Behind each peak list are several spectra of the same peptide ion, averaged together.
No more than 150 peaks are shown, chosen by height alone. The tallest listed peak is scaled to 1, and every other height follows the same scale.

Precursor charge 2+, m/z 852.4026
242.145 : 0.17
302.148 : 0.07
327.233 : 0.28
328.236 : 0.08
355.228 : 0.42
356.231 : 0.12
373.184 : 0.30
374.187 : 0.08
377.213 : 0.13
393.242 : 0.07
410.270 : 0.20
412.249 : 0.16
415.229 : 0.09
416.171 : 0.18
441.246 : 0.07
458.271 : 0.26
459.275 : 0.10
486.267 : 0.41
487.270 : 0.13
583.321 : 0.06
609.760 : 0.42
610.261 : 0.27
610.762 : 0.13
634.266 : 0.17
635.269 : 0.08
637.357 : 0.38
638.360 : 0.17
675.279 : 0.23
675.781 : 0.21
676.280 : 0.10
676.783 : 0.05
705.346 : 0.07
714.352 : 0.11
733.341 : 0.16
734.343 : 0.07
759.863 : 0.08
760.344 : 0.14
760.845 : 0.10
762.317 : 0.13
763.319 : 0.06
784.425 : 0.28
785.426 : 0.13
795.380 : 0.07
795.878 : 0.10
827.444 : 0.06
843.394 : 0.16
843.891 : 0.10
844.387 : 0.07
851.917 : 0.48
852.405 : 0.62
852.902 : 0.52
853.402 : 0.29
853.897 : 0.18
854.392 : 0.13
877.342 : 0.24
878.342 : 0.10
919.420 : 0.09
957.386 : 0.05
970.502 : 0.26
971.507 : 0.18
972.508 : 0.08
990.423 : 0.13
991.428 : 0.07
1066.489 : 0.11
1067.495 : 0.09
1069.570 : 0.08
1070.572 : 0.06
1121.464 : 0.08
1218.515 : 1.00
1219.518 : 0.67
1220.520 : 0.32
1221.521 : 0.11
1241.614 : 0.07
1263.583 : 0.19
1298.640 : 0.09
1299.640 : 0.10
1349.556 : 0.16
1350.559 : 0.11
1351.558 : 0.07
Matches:
- AIGLMPMIDQGEADDK: 99%
PTMs: none
Formula: C71H118N18O26S2
Calculated monoisotopic mass: 1702.7906 Da
Cleavages seen: 9 of 15
Peak annotations: b3 242.145, internal-GLM 302.148, a4 327.233, a4 M+1 328.236, b4 355.228, b4 M+1 356.231, internal-IGLM 415.229, a5 458.271, a5 M+1 459.275, b5 486.267, b5 M+1 487.270, b6 583.321, y11 2+ 609.760, y11 2+ M+1 610.261, y11 2+ M+2 610.762, y6 634.266, y6 M+1 635.269, y12 2+ 675.279, y12 2+ M+1 675.781, y12 2+ M+2 676.280, y12 2+ M+3 676.783, b7 714.352, y14 2+ 760.344, y14 2+ M+1 760.845, y7 762.317, y7 M+1 763.319, b8 827.444, precursor-H2O 2+ 843.394, precursor-H2O 2+ M+1 843.891, precursor-H2O 2+ M+2 844.387, y8 877.342, y8 M+1 878.342, y9 990.423, y9 M+1 991.428, y10 1121.464, y11 1218.515, y11 M+1 1219.518, y11 M+2 1220.520, y11 M+3 1221.521, y12 1349.556, y12 M+1 1350.559, y12 M+2 1351.558

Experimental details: Taxonomy: Zea mays. Fragmentation | CID.